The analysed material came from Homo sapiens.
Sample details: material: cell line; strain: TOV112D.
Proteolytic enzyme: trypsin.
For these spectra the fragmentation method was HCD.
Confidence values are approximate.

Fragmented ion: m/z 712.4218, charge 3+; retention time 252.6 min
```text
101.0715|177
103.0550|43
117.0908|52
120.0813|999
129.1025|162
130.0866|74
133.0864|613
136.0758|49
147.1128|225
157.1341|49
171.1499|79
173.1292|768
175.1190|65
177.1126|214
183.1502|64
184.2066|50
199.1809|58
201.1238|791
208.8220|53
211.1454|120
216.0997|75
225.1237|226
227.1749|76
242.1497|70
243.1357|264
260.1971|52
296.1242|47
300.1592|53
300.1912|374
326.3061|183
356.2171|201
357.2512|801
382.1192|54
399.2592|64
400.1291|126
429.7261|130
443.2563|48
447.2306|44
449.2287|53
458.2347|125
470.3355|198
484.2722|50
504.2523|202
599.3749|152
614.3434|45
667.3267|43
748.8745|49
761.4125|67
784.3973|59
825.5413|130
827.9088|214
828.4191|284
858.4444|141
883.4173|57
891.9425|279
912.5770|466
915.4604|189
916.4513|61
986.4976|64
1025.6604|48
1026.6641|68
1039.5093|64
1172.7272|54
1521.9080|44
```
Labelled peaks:
mz,ion
147.1128,y1 +K
260.1971,y2 +L
357.2512,y3 +P
470.3355,y4 +I
599.3749,y5 +E
825.5413,y7 +LI
912.5770,y8 +S
1025.6604,y9 +L
1172.7272,y10 +F
1521.9080,y13 +FTT
201.1238,b2 +SL
300.1912,b3 +V
399.2592,b4 +V
614.3434,b6 +SQ
761.4125,b7 +F
129.1025,y1-H2O
130.0866,y1-NH3
173.1292,a2
183.1502,int. IP-CO
199.1809,int. LI-CO
211.1454,int. IP
216.0997,int. SQ
225.1237,int. IE-H2O
227.1749,int. LI
243.1357,int. IE
356.2171,int. LIE
101.0715,Imm-Q
120.0813,Imm-F
Peptide: SLVVSQFTTFLSLIEIPLK
P(correct): 0.99
Other possibilities: none
Modified residues: none
Calculated mass: 2134.2289 Da
Intensity explained: 63%
Backbone bonds with an ion: 14 of 18
Species: Homo sapiens
Measured neutral mass: 2134.244 Da
Residues whose order the peaks leave open: S1-L2, S5-Q6